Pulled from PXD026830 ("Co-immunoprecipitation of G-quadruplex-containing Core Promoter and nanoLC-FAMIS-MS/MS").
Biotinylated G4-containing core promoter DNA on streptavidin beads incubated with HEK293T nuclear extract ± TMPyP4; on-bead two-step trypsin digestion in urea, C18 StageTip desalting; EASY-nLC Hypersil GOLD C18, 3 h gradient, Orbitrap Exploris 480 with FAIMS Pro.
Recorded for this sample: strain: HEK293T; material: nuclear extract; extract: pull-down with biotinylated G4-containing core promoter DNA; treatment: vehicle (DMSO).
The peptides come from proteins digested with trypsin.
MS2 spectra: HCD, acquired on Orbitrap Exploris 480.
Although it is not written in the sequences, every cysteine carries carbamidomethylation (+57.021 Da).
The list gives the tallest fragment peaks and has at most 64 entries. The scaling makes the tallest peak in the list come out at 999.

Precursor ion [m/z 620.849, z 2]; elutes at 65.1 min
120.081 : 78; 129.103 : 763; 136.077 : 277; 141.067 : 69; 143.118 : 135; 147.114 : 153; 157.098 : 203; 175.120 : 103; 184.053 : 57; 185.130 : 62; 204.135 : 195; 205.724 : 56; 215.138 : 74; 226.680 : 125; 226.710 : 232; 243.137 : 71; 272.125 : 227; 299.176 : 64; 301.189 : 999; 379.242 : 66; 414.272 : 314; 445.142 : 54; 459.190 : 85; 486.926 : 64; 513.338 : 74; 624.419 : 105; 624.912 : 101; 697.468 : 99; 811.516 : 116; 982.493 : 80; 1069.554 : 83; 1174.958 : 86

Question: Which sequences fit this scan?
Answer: GVDASNALVLPGK, 99%

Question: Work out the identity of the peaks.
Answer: 147.114 (y1 +K) | 204.135 (y2 +G) | 301.189 (y3 +P) | 414.272 (y4 +L) | 513.338 (y5 +V) | 697.468 (y7 +AL) | 811.516 (y8 +N) | 157.098 (b2 +GV) | 272.125 (b3 +D) | 129.103 (a2) | 185.130 (internal AL)

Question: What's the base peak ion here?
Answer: mz=301.189; ion=y3; description=the last 3 residues (PGK), charge 1+

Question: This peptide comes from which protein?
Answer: Probable ATP-dependent RNA helicase DHX37 (DHX37, Q8IY37), residues 42 to 54.

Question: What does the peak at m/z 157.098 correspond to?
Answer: You are looking at b2 at m/z 157.098, which corresponds to the first 2 residues (GV), charge 1+.